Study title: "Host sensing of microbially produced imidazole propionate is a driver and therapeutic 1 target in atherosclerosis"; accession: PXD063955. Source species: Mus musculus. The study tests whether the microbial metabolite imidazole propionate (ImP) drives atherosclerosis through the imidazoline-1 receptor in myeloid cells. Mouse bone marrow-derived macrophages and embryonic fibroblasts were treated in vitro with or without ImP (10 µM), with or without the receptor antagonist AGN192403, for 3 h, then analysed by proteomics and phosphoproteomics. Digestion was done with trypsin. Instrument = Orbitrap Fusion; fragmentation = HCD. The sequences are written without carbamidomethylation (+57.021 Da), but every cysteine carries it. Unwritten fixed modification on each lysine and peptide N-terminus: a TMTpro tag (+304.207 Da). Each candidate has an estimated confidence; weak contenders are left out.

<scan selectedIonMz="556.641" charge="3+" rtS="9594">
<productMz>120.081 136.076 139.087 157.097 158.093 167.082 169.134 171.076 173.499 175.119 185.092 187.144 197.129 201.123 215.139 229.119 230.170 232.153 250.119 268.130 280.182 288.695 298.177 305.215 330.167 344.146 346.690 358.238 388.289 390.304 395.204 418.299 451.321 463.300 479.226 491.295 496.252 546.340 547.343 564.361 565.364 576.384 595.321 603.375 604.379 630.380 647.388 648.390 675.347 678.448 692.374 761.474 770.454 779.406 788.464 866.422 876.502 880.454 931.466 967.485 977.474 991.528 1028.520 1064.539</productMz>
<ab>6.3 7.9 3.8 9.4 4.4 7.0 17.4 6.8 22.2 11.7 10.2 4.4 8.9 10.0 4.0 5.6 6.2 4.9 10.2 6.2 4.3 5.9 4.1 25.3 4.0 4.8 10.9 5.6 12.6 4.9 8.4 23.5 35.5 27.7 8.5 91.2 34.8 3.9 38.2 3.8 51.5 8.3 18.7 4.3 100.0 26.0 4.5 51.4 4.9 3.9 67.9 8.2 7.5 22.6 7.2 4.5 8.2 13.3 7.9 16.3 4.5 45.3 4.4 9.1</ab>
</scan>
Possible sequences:
* WLPSTSPVTGYR (confidence 0.99)
PTMs: only the fixed ones
Theoretical neutral mass: 1666.9003 Da
Cleavages seen: 10 of 11
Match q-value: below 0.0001
From protein: Fibronectin (Fn1, P11276)
Residues: 1652-1663
Organism: Mus musculus
Stretches of unproven order: G10-Y11
Ion assignments: 136.076 -> Y immonium; 157.097 -> PS-CO internal; 158.093 -> y1-NH3; 167.082 -> PS-H2O internal; 169.134 -> PV-CO internal; 175.119 -> y1; 185.092 -> PS internal; 197.129 -> PV internal; 201.123 -> VT internal; 298.177 -> LPS internal; 305.215 -> tag ion; 346.690 -> y6++; 395.204 -> y3; 463.300 -> a1; 479.226 -> y4-NH3; 491.295 -> b1; 496.252 -> y4; 576.384 -> a2; 595.321 -> y5; 604.379 -> b2; 675.347 -> y6-NH3; 692.374 -> y6; 770.454 -> b4-H2O; 779.406 -> y7; 788.464 -> b4; 880.454 -> y8; 967.485 -> y9; 1064.539 -> y10